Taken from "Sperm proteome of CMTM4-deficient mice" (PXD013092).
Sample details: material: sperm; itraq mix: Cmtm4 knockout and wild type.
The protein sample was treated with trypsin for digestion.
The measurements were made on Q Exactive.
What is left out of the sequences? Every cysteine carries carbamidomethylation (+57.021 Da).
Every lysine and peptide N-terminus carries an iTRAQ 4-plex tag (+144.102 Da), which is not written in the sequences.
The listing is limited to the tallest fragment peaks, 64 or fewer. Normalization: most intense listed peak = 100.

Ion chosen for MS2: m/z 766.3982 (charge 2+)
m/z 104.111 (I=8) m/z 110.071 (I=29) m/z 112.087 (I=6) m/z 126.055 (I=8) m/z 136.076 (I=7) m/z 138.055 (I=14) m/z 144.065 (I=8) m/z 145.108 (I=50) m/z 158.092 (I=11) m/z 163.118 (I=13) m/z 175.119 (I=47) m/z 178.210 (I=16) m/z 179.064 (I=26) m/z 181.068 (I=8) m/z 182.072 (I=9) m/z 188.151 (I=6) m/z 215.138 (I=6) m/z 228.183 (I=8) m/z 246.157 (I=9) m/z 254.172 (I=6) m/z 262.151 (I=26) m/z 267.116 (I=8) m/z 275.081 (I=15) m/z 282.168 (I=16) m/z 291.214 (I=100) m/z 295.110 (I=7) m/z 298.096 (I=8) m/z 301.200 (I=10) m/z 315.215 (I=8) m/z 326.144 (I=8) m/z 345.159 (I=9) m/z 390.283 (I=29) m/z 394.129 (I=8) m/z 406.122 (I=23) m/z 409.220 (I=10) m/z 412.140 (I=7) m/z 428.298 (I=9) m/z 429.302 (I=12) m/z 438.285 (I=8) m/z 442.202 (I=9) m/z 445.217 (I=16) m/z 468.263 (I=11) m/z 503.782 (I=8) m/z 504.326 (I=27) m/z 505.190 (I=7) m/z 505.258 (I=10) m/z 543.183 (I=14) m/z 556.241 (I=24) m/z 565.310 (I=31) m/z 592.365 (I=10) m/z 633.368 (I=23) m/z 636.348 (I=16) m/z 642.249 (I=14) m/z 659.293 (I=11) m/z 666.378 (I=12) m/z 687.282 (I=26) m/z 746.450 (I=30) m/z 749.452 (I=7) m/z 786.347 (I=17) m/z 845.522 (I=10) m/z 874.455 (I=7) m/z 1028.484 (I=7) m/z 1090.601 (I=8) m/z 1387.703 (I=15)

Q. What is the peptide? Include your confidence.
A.
- HCNMVLENVK (prob. 99%)

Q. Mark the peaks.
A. [(110.071, "immonium H"), (145.108, "whole tag"), (254.172, "a(1)"), (282.168, "b(1)"), (291.214, "y(1)"), (345.159, "int(NMV)"), (390.283, "y(2)"), (406.122, "int(CNM)"), (442.202, "b(2)"), (504.326, "y(3)"), (505.190, "int(CNMV)"), (556.241, "b(3)"), (633.368, "y(4)"), (687.282, "b(4)"), (746.450, "y(5)"), (786.347, "b(5)"), (845.522, "y(6)"), (1028.484, "b(7)"), (1090.601, "y(8)")]